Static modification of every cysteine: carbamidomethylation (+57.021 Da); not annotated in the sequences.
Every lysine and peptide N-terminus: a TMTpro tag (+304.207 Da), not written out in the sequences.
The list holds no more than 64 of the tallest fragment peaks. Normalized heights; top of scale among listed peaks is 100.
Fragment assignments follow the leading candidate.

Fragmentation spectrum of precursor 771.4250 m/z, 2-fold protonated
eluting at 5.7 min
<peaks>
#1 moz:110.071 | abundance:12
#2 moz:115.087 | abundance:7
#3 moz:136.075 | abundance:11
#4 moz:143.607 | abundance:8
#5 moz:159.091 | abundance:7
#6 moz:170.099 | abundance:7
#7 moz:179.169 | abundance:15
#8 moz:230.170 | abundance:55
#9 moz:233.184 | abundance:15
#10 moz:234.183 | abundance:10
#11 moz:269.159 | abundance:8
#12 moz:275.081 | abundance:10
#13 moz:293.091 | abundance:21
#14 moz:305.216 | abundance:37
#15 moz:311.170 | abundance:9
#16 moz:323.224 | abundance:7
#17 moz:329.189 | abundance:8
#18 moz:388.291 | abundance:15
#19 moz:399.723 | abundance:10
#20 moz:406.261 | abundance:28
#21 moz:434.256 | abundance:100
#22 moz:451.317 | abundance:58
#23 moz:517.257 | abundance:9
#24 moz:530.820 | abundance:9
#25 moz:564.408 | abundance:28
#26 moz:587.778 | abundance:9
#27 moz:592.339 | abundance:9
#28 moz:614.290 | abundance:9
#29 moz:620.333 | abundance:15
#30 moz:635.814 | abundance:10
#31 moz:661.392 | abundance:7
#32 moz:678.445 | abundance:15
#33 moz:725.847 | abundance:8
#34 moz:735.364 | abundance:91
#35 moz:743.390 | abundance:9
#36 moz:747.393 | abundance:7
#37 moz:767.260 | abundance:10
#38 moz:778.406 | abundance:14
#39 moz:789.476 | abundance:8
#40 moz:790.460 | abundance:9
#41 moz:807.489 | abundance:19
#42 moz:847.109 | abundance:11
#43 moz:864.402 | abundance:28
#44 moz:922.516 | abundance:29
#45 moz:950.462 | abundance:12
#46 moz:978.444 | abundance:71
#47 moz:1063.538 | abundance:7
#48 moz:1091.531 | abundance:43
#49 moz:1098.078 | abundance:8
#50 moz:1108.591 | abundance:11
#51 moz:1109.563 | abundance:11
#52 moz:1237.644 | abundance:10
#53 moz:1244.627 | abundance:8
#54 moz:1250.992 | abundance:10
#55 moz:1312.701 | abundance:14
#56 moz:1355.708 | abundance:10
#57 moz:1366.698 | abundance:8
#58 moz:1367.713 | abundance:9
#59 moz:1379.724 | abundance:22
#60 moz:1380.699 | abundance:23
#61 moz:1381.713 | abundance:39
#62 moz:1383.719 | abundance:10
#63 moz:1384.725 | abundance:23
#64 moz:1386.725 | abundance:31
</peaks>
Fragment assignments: 451.32 [y1+]; 564.41 [y2+]; 678.45 [y3+]; 807.49 [y4+]; 922.52 [y5+]; 1108.59 [y6+]; 434.26 [b1+]; 620.33 [b2+]; 735.36 [b3+]; 864.40 [b4+]; 978.44 [b5+]; 1091.53 [b6+]; 789.48 [y4-H2O+]; 790.46 [y4-NH3+]; 406.26 [a1+]; 592.34 [a2+]; 1063.54 [a6+]; 159.09 [immonium W]; 305.22 [cleaved tag]
Ranked matches:
1) EWDENLK | 99%
Molecular formula: C57[13C]14H110N12[15N]4O21
Mass error: -1.8 ppm
Matched intensity: 51%
Backbone bonds with an ion: 6 of 6
Source protein: Protein cereblon (CRBN, Q96SW2)
Residues: 263-269
Species: Homo sapiens
Order not fixed by the main ion series: none

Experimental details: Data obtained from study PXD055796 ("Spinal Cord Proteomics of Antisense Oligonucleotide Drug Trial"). Source species: Homo sapiens. Sample conditions: run type: fraction series; material: spinal cord tissue; extract: high-pH reversed-phase peptide fraction; fraction: 57. Digest: trypsin. The measurements used Orbitrap Astral as the mass spectrometer and HCD for fragmentation.